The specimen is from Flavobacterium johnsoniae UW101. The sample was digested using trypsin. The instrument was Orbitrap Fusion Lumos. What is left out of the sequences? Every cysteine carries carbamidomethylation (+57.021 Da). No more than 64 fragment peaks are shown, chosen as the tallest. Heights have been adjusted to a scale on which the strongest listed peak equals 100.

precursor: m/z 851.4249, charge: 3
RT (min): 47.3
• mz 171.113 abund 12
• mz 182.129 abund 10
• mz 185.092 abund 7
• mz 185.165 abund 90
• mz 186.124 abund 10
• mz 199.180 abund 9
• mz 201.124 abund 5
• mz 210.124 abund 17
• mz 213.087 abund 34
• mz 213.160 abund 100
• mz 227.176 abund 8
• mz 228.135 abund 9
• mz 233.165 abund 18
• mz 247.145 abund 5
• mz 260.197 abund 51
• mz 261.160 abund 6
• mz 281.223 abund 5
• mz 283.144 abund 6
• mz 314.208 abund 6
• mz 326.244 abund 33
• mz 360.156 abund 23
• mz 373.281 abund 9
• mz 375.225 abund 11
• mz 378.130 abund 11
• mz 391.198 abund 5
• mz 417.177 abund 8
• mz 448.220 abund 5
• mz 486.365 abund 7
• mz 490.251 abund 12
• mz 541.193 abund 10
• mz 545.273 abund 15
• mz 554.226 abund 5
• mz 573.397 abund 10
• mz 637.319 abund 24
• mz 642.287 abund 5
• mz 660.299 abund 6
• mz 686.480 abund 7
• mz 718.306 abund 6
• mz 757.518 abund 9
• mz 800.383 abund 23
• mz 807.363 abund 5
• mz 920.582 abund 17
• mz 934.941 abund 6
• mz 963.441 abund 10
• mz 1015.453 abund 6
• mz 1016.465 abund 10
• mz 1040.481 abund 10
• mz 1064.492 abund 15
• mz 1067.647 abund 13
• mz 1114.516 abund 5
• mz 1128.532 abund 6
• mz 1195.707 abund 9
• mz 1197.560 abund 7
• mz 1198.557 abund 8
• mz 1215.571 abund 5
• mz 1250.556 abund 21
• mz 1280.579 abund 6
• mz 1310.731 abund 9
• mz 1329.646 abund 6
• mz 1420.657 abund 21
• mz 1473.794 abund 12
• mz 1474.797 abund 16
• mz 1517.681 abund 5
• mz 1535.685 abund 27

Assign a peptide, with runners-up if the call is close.
VILFPDFGKN(+0.98)GLGETYYFDDIK, probability 0.95

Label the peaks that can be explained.
int(GL) (171.113) | int(PD-CO) (185.092) | a(2) (185.165) | int(GK) (186.124) | int(IL-CO) (199.180) | int(PD) (213.087) | b(2) (213.160) | int(IL) (227.176) | int(GLG) (228.135) | int(LF-CO) (233.165) | y(2) (260.197) | int(LF) (261.160) | b(3) (326.244) | int(FPD) (360.156) | y(3) (375.225) | int(FDD) (378.130) | int(PDFG) (417.177) | int(DFGK) (448.220) | y(4) (490.251) | int(YFDD) (541.193) | int(PDFGK) (545.273) | y(5) (637.319) | int(PDFGKN(+0.98)) (660.299) | y(6) (800.383) | y(7) (963.441) | y(18)^2 (1040.481) | y(8) (1064.492) | y(10) (1250.556) | y(12) (1420.657) | y(13)-H2O (1517.681) | y(13) (1535.685)

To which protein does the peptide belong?
Hypothetical lipoprotein (Fjoh_2433, A5FH58), residues 509 to 530.

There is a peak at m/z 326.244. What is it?
Ion: b(3). m/z: 326.244. Corresponds to the first 3 residues (VIL), charge 1+.

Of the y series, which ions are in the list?
y2, y3, y4, y5, y6, y7, y8, y10, y12, y13 and y18.

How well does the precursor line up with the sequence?
The error is +0.2 ppm, given a calculated m/z of 851.4247.